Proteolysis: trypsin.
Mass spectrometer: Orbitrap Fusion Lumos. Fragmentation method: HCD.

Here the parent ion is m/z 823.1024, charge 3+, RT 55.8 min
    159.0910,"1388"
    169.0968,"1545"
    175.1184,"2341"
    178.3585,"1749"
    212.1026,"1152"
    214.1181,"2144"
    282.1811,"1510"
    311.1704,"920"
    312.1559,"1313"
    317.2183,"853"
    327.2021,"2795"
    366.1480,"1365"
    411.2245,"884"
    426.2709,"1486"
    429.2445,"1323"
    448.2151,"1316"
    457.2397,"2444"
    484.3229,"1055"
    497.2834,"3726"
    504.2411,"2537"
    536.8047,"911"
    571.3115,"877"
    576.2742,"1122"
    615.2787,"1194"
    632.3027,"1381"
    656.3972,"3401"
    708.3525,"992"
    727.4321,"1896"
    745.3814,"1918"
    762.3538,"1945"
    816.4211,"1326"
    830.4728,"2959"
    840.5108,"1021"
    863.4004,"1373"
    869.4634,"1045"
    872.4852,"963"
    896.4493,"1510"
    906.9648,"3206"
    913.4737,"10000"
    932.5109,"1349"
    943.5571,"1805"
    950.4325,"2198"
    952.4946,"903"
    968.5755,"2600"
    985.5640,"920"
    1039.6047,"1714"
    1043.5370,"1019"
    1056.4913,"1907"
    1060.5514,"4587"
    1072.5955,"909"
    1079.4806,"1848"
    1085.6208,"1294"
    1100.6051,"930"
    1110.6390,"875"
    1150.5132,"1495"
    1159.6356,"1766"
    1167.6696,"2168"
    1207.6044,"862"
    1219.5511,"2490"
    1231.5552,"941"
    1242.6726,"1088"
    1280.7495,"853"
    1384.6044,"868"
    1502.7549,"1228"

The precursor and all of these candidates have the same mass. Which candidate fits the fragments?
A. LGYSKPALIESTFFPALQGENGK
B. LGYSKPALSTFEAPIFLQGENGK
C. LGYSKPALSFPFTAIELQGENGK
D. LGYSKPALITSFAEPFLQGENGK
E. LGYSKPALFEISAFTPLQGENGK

Answer: A

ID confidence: very high, 99%
Fragment matches:
mz,ion
504.2411,y5
632.3027,y6
745.3814,y7
816.4211,y8
913.4737,y9
457.2397,y9^2
1060.5514,y10
1207.6044,y11
830.4728,b8
943.5571,b9
1072.5955,b10
536.8047,b10^2
1159.6356,b11
615.2787,y6-NH3
896.4493,y9-NH3
571.3115,b11-H2O^2
1242.6726,b12-H2O
282.1811,PAL internal
Further peaks fit a co-eluting peptide: FAM[+15.9949]LGAAGAIAPEILGK (2+), giving y3 317.2183, b3 366.1480, y6 656.3972, y7 727.4321, y10 968.5755, y13 1167.6696, y14 1280.7495